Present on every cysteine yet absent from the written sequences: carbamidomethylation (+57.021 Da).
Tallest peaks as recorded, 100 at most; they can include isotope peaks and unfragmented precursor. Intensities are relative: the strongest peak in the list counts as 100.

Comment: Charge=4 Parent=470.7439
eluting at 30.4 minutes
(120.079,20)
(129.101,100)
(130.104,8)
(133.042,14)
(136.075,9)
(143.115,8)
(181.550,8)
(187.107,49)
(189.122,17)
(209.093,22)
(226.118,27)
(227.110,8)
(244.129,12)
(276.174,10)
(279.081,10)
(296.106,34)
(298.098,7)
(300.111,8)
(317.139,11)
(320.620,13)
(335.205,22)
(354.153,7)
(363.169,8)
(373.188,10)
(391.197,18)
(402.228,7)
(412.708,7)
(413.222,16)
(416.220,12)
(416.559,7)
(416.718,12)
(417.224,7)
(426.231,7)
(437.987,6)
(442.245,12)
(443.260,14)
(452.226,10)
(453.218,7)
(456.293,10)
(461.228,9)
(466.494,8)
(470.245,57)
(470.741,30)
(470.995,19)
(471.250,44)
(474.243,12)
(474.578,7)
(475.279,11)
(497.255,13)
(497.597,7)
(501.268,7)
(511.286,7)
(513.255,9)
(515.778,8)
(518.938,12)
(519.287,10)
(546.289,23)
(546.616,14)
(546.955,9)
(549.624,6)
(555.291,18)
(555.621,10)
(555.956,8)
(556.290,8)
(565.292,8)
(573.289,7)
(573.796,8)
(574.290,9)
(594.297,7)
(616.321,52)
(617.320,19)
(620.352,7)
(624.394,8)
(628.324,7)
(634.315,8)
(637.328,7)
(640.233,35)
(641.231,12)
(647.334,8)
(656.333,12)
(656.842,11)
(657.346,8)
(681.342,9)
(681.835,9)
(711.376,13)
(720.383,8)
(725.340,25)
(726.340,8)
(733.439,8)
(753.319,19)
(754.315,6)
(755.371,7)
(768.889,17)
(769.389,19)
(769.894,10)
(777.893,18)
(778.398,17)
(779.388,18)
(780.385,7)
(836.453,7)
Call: DKFKDCHLARVPSHAV
P(correct): 98%
Other candidates: nothing close
Elemental formula: C82H130N26O23S; Calculated mass: 1878.9523 Da; Mass error: -3.1 ppm; Intensity explained: 31%; Bond coverage: 8 of 15; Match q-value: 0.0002; Organism: Homo sapiens; Observed mass: 1878.946 Da
Fragment assignments: immonium F = 120.079, immonium C(cam) = 133.042, y2 = 189.122, b2-H2O = 226.118, b2 = 244.129, b3-H2O = 373.188, b3 = 391.197, y4 = 413.222, y11(3+) = 416.220, precursor-NH3(4+) = 466.494, precursor(4+) = 470.741, precursor(4+) 13C = 470.995, y9(2+) = 475.279, y13(3+) = 497.255, b13(3+) = 518.938, b4 = 519.287, y14(3+) = 546.289, b5-H2O = 616.321, b5-H2O 13C = 617.320, b5 = 634.315, y12(2+) = 681.342, b13-H2O(2+) = 768.889, b13-NH3(2+) = 769.389, b13-NH3(2+) 13C = 769.894, b13(2+) = 777.893, b13(2+) 13C = 778.398

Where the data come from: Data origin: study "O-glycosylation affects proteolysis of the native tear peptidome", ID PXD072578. Source species: Homo sapiens. Recorded for this sample: material: tear fluid; extract: endogenous peptides (10 kDa filtrate). No protease step here; the peptides were measured undigested. Spectra were recorded on Orbitrap Eclipse using HCD fragmentation.